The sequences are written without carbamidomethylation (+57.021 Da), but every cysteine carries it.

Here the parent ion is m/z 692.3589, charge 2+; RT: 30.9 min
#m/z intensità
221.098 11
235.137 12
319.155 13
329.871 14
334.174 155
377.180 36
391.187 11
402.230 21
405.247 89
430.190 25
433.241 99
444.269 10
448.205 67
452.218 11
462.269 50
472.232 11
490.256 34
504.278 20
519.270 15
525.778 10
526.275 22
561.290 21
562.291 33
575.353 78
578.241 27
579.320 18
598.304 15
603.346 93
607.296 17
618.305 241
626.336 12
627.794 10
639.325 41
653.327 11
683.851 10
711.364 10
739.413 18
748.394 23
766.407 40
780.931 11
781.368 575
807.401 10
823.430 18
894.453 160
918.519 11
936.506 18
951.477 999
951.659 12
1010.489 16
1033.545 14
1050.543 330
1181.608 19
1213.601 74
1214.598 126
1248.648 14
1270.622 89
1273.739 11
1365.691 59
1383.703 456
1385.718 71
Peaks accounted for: 319.155 [y3]; 334.174 [b3]; 377.180 [int GYVG]; 391.187 [y7 2+]; 405.247 [a4]; 430.190 [y4-H2O]; 433.241 [b4]; 448.205 [y4]; 525.778 [y10 2+]; 561.290 [y5]; 575.353 [a6]; 598.304 [y11-H2O 2+]; 603.346 [b6]; 618.305 [y6]; 683.851 [precursor-NH3 2+]; 748.394 [b7-H2O]; 766.407 [b7]; 781.368 [y7]; 823.430 [b8]; 894.453 [y8]; 936.506 [b9]; 951.477 [y9]; 1050.543 [y10]; 1213.601 [y11]; 1270.622 [y12]; 1383.703 [precursor]
Peptide: IGYVGIYGIEDGK [almost certain]
Chemical formula: C64H98N14O20 | Calculated mass: 1382.7082 Da | Matched intensity: 82% | Backbone bonds with an ion: 10 of 12 | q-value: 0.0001 | Order not shown by the fragments: D11-K13

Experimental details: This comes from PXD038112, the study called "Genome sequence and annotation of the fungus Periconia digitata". organism=Periconia digitata. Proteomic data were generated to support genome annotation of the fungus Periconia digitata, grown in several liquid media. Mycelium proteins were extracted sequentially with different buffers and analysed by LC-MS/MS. The protein sample was treated with trypsin for digestion. Instrument used: timsTOF Pro.